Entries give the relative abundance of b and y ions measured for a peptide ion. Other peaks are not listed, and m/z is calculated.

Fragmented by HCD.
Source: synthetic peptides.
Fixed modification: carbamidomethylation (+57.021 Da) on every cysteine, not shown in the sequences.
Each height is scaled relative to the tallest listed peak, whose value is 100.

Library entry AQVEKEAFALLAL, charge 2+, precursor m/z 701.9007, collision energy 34
974.494 (100)[b9+]  1087.578 (72)[b10+]  200.103 (42)[b2+]  203.139 (42)[y2+]  487.751 (31)[b9++]
903.457 (23)[b8+]  132.102 (19)[y1+]  756.389 (18)[b7+]  452.232 (15)[b8++]  299.171 (12)[b3+]
428.214 (10)[b4+]  544.293 (9)[b10++]  685.352 (9)[b6+]  316.223 (6)[y3+]  556.309 (5)[b5+]
1200.662 (3)[b11+]  378.698 (3)[b7++]  429.307 (1)[y4+]  1104.630 (1)[y10+]  1271.699 (1)[b12+]
1203.698 (1)[y11+]

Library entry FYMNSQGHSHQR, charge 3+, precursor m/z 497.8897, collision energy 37
721.349 (100)[y6+]  527.268 (84)[y4+]  175.119 (64)[y1+]  440.236 (52)[y3+]  525.745 (28)[y9++]
664.327 (26)[y5+]  849.407 (25)[y7+]  1050.482 (23)[y9+]  303.178 (23)[y2+]  936.439 (22)[y8+]
468.723 (22)[y8++]  591.265 (22)[y10++]

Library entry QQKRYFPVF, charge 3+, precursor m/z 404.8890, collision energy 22
166.086 (100)[y1+]  524.290 (68)[b8++]  426.230 (32)[b6++]  474.756 (26)[b7++]  851.452 (3)[b6+]
257.124 (2)[b2+]  265.155 (2)[y2+]  704.384 (1)[b5+]  362.207 (1)[y3+]

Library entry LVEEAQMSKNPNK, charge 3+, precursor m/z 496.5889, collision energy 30
638.304 (100)[y11++]  687.838 (38)[y12++]  818.419 (38)[y7+]  213.160 (34)[b2+]  358.208 (34)[y3+]
687.378 (33)[y6+]  509.261 (26)[y9++]  573.782 (25)[y10++]  1017.515 (18)[y9+]  472.251 (16)[y4+]
946.477 (13)[y8+]  147.113 (11)[y1+]  600.346 (10)[y5+]  801.381 (8)[b7+]  261.156 (6)[y2+]
473.742 (6)[y8++]  1146.557 (5)[y10+]  342.202 (2)[b3+]  409.713 (2)[y7++]  344.193 (2)[y6++]
565.779 (2)[b10++]

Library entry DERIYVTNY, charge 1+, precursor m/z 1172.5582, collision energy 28
1057.531 (100)[y8+]  928.489 (16)[y7+]  991.484 (9)[b8+]  401.178 (7)[b3+]  776.394 (4)[b6+]
877.441 (3)[b7+]  514.262 (3)[b4+]  677.325 (3)[b5+]  397.172 (2)[y3+]  659.304 (2)[y5+]
496.240 (1)[y4+]  245.077 (1)[b2+]

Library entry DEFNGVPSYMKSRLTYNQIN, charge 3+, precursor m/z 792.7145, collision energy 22
857.933 (100)[y14++]  245.077 (61)[b2+]  1065.999 (53)[b18++]  992.999 (40)[y17++]  133.061 (33)[y1+]
935.978 (33)[y16++]  1122.541 (31)[b19++]  662.278 (20)[b6+]  392.145 (19)[b3+]  246.145 (16)[y2+]
1001.970 (13)[b17++]  563.210 (10)[b5+]

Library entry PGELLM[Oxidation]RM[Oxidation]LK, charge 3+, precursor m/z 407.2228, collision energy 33
407.218 (100)[b7++]  407.232 (100)[y3+]  561.804 (85)[y9++]  147.113 (75)[y1+]  397.208 (53)[b4+]
284.124 (48)[b3+]  155.081 (48)[b2+]  260.197 (15)[y2+]  468.772 (15)[y7++]  823.453 (11)[y6+]
533.293 (10)[y8++]  510.292 (10)[b5+]  563.333 (10)[y4+]  710.369 (9)[y5+]  480.736 (8)[b8++]
412.230 (5)[y6++]

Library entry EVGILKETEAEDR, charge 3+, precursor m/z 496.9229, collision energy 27
630.825 (100)[y11++]  545.772 (60)[y9++]  490.226 (37)[y4+]  489.230 (26)[y8++]  619.268 (15)[y5+]
229.118 (13)[b2+]  720.316 (12)[y6+]  290.146 (12)[y2+]  175.119 (12)[y1+]  849.358 (10)[y7+]
419.188 (9)[y3+]  600.311 (9)[b11++]  602.314 (8)[y10++]  245.616 (5)[y4++]

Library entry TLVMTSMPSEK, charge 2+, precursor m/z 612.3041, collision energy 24
910.401 (100)[y8+]  1009.469 (100)[y9+]  215.139 (99)[b2+]  779.360 (63)[y7+]  314.207 (46)[b3+]
678.313 (26)[y6+]  460.240 (24)[y4+]  505.238 (11)[y9++]  591.281 (9)[y5+]  445.248 (6)[b4+]
455.704 (4)[y8++]  546.296 (3)[b5+]  147.113 (2)[y1+]  363.187 (2)[y3+]  561.780 (1)[y10++]
633.328 (1)[b6+]  1122.553 (1)[y10+]  764.368 (1)[b7+]  390.184 (1)[y7++]  276.155 (1)[y2+]
861.421 (1)[b8+]  1077.495 (1)[b10+]

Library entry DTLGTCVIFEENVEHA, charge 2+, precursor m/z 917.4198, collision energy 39
227.114 (100)[y2+]  217.082 (49)[b2+]  356.156 (35)[y3+]  974.421 (34)[y8+]  569.268 (17)[y5+]
330.166 (17)[b3+]  455.225 (17)[y4+]  1087.505 (16)[y9+]  1186.574 (11)[y10+]  827.353 (10)[y7+]
698.310 (10)[y6+]  387.187 (9)[b4+]

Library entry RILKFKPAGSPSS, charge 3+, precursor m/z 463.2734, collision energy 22
549.843 (100)[b10++]  641.885 (78)[b12++]  106.050 (31)[y1+]  290.135 (21)[y3+]  393.771 (9)[b6++]
506.327 (4)[b9++]  477.816 (2)[b8++]  598.369 (2)[b11++]  511.371 (2)[b4+]  602.278 (2)[y7+]
383.277 (1)[b3+]  193.082 (1)[y2+]  329.724 (1)[b5++]  786.535 (1)[b6+]  658.440 (1)[b5+]
377.167 (1)[y4+]  439.224 (1)[y9++]  256.189 (1)[b4++]  877.441 (1)[y9+]  730.373 (1)[y8+]
270.192 (1)[b2+]